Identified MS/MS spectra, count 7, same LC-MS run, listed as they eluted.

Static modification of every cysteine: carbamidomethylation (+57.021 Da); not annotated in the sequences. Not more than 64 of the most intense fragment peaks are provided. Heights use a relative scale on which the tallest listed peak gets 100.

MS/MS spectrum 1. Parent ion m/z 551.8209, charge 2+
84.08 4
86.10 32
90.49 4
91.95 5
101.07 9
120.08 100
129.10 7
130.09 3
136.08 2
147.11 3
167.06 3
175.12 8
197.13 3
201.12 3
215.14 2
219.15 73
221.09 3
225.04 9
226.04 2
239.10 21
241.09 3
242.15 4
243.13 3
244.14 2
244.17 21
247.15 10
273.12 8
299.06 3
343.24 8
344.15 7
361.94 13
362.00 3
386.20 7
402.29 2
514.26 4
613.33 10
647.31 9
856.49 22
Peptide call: FVSGQIQVPK
Certainty: high, 90%
Elemental formula: C51H83N13O14; Theoretical neutral mass: 1101.6182 Da; Source protein: HIT domain-containing protein (DDB_G0289439, Q54HJ0); Residues: 27-36; Protein's organism: Dictyostelium discoideum
Matched peaks: y1 at 147.11; y2 at 244.17; y3 at 343.24; y8 at 856.49; b2 at 247.15; y1-H2O at 129.10; y1-NH3 at 130.09; a2 at 219.15; internal VP at 197.13; internal QI at 242.15; internal SGQ at 273.12; internal SGQI at 386.20; imm K-NH3 at 84.08; imm L/I at 86.10; imm Q at 101.07; imm F at 120.08

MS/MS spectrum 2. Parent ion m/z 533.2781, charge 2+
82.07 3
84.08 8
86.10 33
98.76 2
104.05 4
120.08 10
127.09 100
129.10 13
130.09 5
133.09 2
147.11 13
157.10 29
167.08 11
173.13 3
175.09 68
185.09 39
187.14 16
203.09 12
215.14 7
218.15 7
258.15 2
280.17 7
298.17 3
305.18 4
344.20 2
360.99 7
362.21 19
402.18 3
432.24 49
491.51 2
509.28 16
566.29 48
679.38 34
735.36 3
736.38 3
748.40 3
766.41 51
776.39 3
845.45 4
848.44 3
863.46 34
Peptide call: AMPSIGFGSAK
Certainty: very high, 99%
Elemental formula: C47H76N12O14S; Theoretical neutral mass: 1064.5325 Da; Source protein: Large ribosomal subunit protein eL32 (rpl32, Q55AB5); Residues: 52-62; Protein's organism: Dictyostelium discoideum
Matched peaks: y1 at 147.11; y2 at 218.15; y3 at 305.18; y4 at 362.21; y5 at 509.28; y6 at 566.29; y7 at 679.38; y8 at 766.41; y9 at 863.46; y9 2+ at 432.24; b2 at 203.09; y1-H2O at 129.10; y1-NH3 at 130.09; y4-H2O at 344.20; y8-H2O at 748.40; y9-H2O at 845.45; a2 at 175.09; internal PS-CO at 157.10; internal PS-H2O at 167.08; internal PS at 185.09; internal SIG at 258.15; internal PSI-H2O at 280.17; internal PSI at 298.17; imm K-NH3 at 84.08; imm L/I at 86.10; imm M at 104.05; imm F at 120.08

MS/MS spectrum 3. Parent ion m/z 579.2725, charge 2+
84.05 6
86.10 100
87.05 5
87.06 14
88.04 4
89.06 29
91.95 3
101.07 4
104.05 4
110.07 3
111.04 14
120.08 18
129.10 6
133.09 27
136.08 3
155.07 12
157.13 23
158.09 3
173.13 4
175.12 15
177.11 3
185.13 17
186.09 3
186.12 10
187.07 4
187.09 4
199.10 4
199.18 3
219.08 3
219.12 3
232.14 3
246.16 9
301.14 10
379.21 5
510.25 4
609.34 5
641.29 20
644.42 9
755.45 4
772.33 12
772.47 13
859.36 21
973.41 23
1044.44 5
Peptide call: LANSMMMFGR
Certainty: very high, 99%
Elemental formula: C48H80N14O13S3; Theoretical neutral mass: 1156.5191 Da; Source protein: Small ribosomal subunit protein uS7 (rps5, Q54MA6); Residues: 58-67; Protein's organism: Dictyostelium discoideum
Matched peaks: y1 at 175.12; y2 at 232.14; y3 at 379.21; y4 at 510.25; y5 at 641.29; y6 at 772.33; y7 at 859.36; y8 at 973.41; y9 at 1044.44; b2 at 185.13; y1-NH3 at 158.09; a2 at 157.13; internal AN at 186.09; internal SM at 219.08; imm L/I at 86.10; imm N at 87.06; imm M at 104.05; imm F at 120.08

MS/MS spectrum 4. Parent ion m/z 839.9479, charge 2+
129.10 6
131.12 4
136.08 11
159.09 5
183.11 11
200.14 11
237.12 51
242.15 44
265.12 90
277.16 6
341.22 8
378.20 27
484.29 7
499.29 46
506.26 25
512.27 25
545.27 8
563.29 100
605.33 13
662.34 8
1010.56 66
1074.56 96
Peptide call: TYLQVPESVVPATM(ox)K
Certainty: high, 90%
Elemental formula: C75H123N17O24S; Theoretical neutral mass: 1677.8648 Da; Source protein: Small ribosomal subunit protein eS10 (rps10, O77082); Residues: 80-94; Protein's organism: Dictyostelium discoideum
Matched peaks: y5 at 563.29; y10 at 1074.56; b2 at 265.12; b3 at 378.20; b4 at 506.26; b5 at 605.33; y1-H2O at 129.10; y5-CH4SO at 499.29; y5-H2O at 545.27; y10-CH4SO at 1010.56; a2 at 237.12; internal LQ at 242.15; internal YL at 277.16; internal LQV at 341.22; internal PESVV at 512.27; imm Y at 136.08

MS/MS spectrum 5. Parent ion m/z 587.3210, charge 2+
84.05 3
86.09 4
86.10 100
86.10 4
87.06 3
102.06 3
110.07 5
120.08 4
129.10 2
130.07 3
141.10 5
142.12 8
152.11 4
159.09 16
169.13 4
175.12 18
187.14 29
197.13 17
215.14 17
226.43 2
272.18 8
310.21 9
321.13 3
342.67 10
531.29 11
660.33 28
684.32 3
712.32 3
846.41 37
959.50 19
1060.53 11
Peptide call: LTLWEQIDR
Certainty: very high, 99%
Elemental formula: C53H84N14O16; Theoretical neutral mass: 1172.6190 Da; Source protein: Uncharacterized protein (DDB_G0288847, Q54IC2); Residues: 79-87; Protein's organism: Dictyostelium discoideum
Matched peaks: y1 at 175.12; y4 at 531.29; y5 at 660.33; y6 at 846.41; y7 at 959.50; b2 at 215.14; b2-H2O at 197.13; b3-H2O at 310.21; a2 at 187.14; imm E-H2O at 84.05; imm L/I at 86.10; imm E at 102.06; imm W at 159.09

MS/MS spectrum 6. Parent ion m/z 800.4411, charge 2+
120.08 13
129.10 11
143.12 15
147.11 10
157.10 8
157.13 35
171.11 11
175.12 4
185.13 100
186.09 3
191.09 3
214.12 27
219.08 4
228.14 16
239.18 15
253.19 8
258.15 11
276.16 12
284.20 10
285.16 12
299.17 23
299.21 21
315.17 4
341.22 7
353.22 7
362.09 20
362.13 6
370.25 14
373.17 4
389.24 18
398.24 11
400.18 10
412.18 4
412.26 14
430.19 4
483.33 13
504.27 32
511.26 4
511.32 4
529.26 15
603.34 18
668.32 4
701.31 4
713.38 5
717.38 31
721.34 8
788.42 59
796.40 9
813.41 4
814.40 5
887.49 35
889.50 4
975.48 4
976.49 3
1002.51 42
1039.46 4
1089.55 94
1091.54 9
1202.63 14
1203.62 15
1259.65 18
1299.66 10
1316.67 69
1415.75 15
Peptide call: LAVGGLSDVANVDLEK
Certainty: very high, 99%
Elemental formula: C69H118N18O25; Theoretical neutral mass: 1598.8516 Da; Source protein: Protein pkiA (pkiA, Q23921); Residues: 56-71; Protein's organism: Dictyostelium discoideum
Matched peaks: y1 at 147.11; y2 at 276.16; y3 at 389.24; y4 at 504.27; y5 at 603.34; y6 at 717.38; y7 at 788.42; y8 at 887.49; y9 at 1002.51; y10 at 1089.55; y11 at 1202.63; y12 at 1259.65; y13 at 1316.67; y14 at 1415.75; b2 at 185.13; b3 at 284.20; b4 at 341.22; b5 at 398.24; b6 at 511.32; b8 at 713.38; y1-H2O at 129.10; y2-H2O at 258.15; y13-NH3 at 1299.66; a2 at 157.13; a5 at 370.25; a6 at 483.33; internal AV-CO at 143.12; internal VG at 157.10; internal AV at 171.11; internal AN at 186.09; internal NV at 214.12; internal AVG at 228.14; internal VAN at 285.16; internal GGLS at 315.17; internal GLSD at 373.17; internal DVAN at 400.18

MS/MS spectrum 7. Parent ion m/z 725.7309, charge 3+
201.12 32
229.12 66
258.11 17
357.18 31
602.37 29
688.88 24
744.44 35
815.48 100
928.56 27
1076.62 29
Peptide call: VEQLDTIATEFIAAAAEVRK
Certainty: high, 90%
Elemental formula: C96H159N25O32; Theoretical neutral mass: 2174.1583 Da; Source protein: Protein disulfide-isomerase 1 (pdi1, Q86IA3); Residues: 269-288; Protein's organism: Dictyostelium discoideum
Matched peaks: y5 at 602.37; y7 at 744.44; y8 at 815.48; y9 at 928.56; y13 2+ at 688.88; b2 at 229.12; b3 at 357.18; a2 at 201.12; internal EQ at 258.11

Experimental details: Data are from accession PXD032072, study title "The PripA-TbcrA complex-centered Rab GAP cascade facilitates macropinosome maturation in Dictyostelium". Sampled organism(s): Dictyostelium discoideum. The study identifies the PripA-TbcrA complex acting as a Rab GAP cascade during macropinosome maturation in Dictyostelium. Proteins bound to PripA-GFP were pulled down with anti-GFP beads, separated by SDS-PAGE, and each lane was cut into three slices for LC-MS/MS. The protease here was trypsin. Spectra were recorded on Q Exactive using HCD fragmentation.